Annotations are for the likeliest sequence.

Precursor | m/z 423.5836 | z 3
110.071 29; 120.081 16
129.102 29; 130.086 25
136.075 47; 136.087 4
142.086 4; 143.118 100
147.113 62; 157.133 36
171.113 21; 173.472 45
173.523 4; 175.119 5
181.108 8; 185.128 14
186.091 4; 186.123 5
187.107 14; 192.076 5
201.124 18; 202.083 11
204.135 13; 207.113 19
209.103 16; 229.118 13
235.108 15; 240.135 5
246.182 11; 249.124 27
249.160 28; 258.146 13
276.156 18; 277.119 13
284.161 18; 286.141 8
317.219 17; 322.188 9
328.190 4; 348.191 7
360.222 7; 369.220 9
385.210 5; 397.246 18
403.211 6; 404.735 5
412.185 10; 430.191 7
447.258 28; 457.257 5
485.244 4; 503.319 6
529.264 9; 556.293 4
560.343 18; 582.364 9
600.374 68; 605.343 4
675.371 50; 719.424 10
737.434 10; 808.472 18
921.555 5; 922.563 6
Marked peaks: y1 = 147.113, y2 = 204.135, y3 = 317.219, y4 = 503.319, y5 = 600.374, y6 = 737.434, y6++ = 369.220, y7 = 808.472, y7++ = 404.735, y8 = 921.555, b2 = 185.128, b3 = 348.191, y1-H2O = 129.102, y1-NH3 = 130.086, y2-H2O = 186.123, y2-NH3 = 187.107, a2 = 157.133, internal IAH = 322.188, internal PK(+58.01)L = 397.246, imm. H = 110.071, imm. Y = 136.075
Call: LAYIAHPK(+58.01)LGK
Reliability: medium
Observed mass: 1267.729 Da

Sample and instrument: The sample comes from Homo sapiens. Conditions of this sample: material: immortalized podocytes, streptavidin pulldown. Digestion enzyme: trypsin. Run on Orbitrap Fusion.